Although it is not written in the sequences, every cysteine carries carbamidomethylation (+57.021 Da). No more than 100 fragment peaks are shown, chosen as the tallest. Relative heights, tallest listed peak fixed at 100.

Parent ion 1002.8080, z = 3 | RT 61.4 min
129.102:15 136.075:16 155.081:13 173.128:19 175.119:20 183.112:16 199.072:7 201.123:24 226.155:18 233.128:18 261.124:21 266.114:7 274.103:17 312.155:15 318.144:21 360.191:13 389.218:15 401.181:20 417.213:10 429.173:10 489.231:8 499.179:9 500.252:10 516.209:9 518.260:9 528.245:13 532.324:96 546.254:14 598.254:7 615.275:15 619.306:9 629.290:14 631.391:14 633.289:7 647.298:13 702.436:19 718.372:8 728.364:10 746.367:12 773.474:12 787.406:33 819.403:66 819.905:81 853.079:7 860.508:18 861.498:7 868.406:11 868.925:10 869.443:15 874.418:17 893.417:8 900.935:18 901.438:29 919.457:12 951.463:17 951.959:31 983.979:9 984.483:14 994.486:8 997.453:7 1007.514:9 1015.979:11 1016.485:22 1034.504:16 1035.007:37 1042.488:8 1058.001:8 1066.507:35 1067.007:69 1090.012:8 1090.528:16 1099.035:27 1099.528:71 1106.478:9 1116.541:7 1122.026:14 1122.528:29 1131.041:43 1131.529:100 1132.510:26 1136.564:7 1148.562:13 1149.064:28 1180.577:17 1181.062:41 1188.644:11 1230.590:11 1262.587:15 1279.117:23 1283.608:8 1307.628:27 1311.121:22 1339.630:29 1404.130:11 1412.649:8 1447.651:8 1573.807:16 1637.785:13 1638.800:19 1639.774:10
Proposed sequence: LSEGPYVETETYPKEM(ox)EM(ox)SAAVPFLR [confident, 99%]
Monoisotopic mass: 3005.4038 Da
Intensity explained: 59%
Cleavages seen: 17 of 25
Observed mass: 3005.402 Da
Annotation: y1 175.119; y4 532.324; y5 631.391; y6 702.436; y7 773.474; y8 860.508; y10 1136.564; y11 1283.608; y12 1412.649; y14 1637.785; y14++ 819.403; y15++ 900.935; y16++ 951.463; y17++ 1015.979; y18++ 1066.507; y19++ 1131.041; y20++ 1180.577; b2 201.123; b6 647.298; b7 746.367; y14-CH4SO 1573.807; y14-CH4SO++ 787.406; y16-CH4SO++ 919.457; y17-CH4SO++ 983.979; y18-CH4SO++ 1034.504; y18-NH3++ 1058.001; y19-H2O++ 1122.026; y19-NH3++ 1122.528; y20-CH4SO++ 1148.562; b2-H2O 183.112; b3-H2O 312.155; b6-H2O 629.290; b7-H2O 728.364; a2 173.128; a6 619.306; a7 718.372; internal-SEG 274.103; internal-GPY 318.144; internal-PYV 360.191; internal-YPK 389.218; internal-GPYV 417.213; internal-PYVE 489.231; internal-YPKE 518.260; Y immonium 136.075; y14++ isotope 819.905; y15++ isotope 901.438; y16++ isotope 951.959; y17-CH4SO++ isotope 984.483; y17++ isotope 1016.485; y18-CH4SO++ isotope 1035.007; y18++ isotope 1067.007; y20-CH4SO++ isotope 1149.064; y14 isotope 1638.800

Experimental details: Digestion of the proteins employed trypsin. Spectra were acquired by HCD fragmentation.